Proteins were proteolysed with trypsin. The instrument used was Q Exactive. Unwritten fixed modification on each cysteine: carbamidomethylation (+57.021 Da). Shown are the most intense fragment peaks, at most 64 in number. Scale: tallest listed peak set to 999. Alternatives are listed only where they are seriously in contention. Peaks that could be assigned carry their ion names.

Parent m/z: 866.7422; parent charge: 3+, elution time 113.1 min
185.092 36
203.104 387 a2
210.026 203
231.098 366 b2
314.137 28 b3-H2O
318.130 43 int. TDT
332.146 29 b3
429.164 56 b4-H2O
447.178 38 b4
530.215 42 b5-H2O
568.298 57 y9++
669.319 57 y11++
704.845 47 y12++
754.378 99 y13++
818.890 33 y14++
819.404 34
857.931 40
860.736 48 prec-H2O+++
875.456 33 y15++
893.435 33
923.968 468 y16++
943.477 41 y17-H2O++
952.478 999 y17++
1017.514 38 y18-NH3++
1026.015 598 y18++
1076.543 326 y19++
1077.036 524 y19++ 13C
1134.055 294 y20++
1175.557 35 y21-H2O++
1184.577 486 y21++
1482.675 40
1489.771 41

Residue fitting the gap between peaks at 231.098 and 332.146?
The gap amounts to 101.048; the matching residue is threonine (T) at residue mass 101.048.

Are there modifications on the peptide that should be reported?
None.

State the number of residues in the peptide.
It has 23 residues.

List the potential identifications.
TETDTFGPIEVASDRYWGAQAQR, very strong, 99%

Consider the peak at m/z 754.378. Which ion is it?
m/z 754.378: y13++, the last 13 residues (VASDRYWGAQAQR), charge 2+.